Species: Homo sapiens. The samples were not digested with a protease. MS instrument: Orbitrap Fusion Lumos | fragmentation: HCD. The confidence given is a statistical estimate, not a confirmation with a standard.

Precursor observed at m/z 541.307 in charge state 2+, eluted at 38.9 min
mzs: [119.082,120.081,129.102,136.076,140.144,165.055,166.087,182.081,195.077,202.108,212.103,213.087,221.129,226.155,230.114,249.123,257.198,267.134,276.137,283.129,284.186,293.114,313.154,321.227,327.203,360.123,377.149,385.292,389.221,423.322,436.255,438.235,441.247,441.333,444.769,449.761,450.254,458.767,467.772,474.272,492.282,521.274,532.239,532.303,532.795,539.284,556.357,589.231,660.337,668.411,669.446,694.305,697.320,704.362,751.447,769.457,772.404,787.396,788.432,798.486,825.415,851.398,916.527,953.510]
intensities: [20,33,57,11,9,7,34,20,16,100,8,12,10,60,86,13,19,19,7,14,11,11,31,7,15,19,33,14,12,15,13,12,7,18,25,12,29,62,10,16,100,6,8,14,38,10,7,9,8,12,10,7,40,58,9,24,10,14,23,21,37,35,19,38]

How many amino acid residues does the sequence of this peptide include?
Length: 9 residues.

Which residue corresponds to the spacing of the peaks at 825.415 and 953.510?
Gap 128.095: lysine (K), residue mass 128.095.

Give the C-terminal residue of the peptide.
Phenylalanine, i.e. F.

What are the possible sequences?
KKKPGETFF
Confidence: 99%

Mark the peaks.
120.081 imm. F; 166.087 y1; 257.198 b2; 313.154 y2; 385.292 b3; 449.761 b8-H2O^2; 450.254 b8-NH3^2; 458.767 b8^2; 532.239 PGETF internal; 532.303 p-H2O^2; 532.795 p-NH3^2; 668.411 b6; 697.320 y6; 751.447 b7-H2O; 769.457 b7; 825.415 y7; 916.527 b8; 953.510 y8
Another precursor seems to contribute: TQM[Oxidation]PDPKTF, charge 2, m/z 540.76; its peaks: 230.114 b2; 267.134 y2; 377.149 b3; 492.282 y4; 589.231 b5; 704.362 y6; 851.398 y7